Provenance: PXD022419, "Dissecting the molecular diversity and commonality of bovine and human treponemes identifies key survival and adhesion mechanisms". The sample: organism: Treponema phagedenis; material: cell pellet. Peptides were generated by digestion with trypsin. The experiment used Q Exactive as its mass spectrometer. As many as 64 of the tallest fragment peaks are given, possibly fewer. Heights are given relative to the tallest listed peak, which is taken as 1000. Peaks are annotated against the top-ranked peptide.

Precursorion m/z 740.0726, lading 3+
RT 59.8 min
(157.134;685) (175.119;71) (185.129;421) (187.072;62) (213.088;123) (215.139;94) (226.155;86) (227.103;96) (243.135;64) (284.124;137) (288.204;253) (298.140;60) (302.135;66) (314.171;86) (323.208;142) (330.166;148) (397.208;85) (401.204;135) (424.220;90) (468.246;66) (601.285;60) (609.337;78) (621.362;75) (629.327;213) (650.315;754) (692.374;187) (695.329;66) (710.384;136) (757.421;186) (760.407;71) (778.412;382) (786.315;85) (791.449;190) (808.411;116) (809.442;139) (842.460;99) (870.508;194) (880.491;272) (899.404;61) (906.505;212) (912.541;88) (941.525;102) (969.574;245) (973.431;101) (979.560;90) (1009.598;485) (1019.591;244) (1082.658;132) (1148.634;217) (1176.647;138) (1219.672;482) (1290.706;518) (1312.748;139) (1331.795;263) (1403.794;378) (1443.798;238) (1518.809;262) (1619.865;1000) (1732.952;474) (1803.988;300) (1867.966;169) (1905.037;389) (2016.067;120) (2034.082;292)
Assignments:
157.134  a2
185.129  b2
215.139  int. IT
226.155  int. KP
227.103  int. PE
243.135  int. LE
284.124  int. ETA-H2O
302.135  int. ETA
314.171  b3
330.166  int. ITD
397.208  b4-H2O
401.204  int. AITD
424.220  y3
468.246  b5-H2O
650.315  y5
760.407  y6-H2O
778.412  y6
906.505  y7
1019.591  y8
1148.634  y9
1219.672  y10
1290.706  y11
1403.794  y12
1518.809  y13
1619.865  y14
1732.952  y15
1803.988  y16
1905.037  y17
2016.067  y18-H2O
2034.082  y18
Match: ALETAITDLAAELKKPENYK (prob. 0.99)
PTMs: none | Theoretical neutral mass: 2217.1893 Da | Precursor mass error: +3.0 ppm | Explained intensity: 62% | Bonds covered: 15 of 19 | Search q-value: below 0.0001 | Order not fixed by the main ion series: A1-L2, P16-E17, N18-K20
Probably co-isolated: IHTSAVTVAVLPEAEETEIVIKPEDLR [z=4] - y1 175.119, y2 288.204, b6 609.337, y5 629.327, b7 710.384, y6 757.421, y7 870.508, b9 880.491, y8 969.574, b10 979.560, y9 1082.658, y11 1312.748, y16 1867.966